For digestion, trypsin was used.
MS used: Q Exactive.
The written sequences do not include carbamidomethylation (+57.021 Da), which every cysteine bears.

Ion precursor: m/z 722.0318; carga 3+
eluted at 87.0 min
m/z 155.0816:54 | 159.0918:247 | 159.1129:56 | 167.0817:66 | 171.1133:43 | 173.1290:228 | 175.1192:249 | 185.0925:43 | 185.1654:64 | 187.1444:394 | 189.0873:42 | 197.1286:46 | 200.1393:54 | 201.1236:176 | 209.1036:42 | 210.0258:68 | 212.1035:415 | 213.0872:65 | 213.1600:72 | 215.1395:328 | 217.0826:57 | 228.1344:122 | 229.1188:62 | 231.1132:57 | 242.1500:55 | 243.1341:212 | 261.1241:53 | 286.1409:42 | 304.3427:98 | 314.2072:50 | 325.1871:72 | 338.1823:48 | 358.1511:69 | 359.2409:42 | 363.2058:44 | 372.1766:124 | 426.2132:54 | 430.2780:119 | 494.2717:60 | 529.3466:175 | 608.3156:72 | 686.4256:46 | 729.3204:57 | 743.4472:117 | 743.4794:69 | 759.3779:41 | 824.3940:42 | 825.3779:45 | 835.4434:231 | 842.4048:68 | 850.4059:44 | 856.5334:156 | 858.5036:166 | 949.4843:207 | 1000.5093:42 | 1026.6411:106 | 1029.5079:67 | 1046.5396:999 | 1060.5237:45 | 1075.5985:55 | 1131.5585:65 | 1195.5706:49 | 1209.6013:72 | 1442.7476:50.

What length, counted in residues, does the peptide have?
The peptide is 18 residues long.

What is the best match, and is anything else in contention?
IEELNGWIYPNINNGVYR
Certainty: near certain, 99%

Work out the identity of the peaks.
* 175.1192 = y1
* 338.1823 = y2
* 494.2717 = y4
* 608.3156 = y5
* 835.4434 = y7
* 949.4843 = y8
* 1046.5396 = y9
* 1209.6013 = y10
* 243.1341 = b2
* 372.1766 = b3
* 842.4048 = b7
* 1029.5079 = y9-NH3
* 824.3940 = b7-H2O
* 825.3779 = b7-NH3
* 215.1395 = a2
* 200.1393 = internal LN-CO
* 212.1035 = internal PN
* 228.1344 = internal LN
* 261.1241 = internal YP
* 325.1871 = internal PNI
* 358.1511 = internal NGW
* 159.0918 = immonium W

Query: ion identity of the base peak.
At m/z 1046.5396 the ion is y9, which denotes the last 9 residues (PNINNGVYR), charge 1+.

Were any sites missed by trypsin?
Zero missed sites.